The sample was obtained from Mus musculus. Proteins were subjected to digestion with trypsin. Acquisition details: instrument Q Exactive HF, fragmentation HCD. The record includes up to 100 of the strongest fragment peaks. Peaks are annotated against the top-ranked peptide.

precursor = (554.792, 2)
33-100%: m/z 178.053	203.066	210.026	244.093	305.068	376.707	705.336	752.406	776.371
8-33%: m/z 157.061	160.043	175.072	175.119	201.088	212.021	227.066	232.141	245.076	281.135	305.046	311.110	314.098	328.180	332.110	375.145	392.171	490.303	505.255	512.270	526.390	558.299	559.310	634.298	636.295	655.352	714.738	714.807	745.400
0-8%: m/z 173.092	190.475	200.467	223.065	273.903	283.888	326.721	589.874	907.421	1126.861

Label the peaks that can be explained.
y1 (175.119), y2 (232.141), y5 (558.299), y6 (655.352), y6^2 (328.180), y7 (752.406), y7^2 (376.707), b2 (244.093), b2-NH3 (227.066)

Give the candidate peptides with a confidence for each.
1. DQLPPPQTGR 99%
Another precursor seems to contribute: SDEAAELC(cam)GR, charge 2, m/z 554.24; its peaks: b2 (203.066), b3 (332.110), y3 (392.171), y4 (505.255), y5 (634.298), y6 (705.336), y7 (776.371)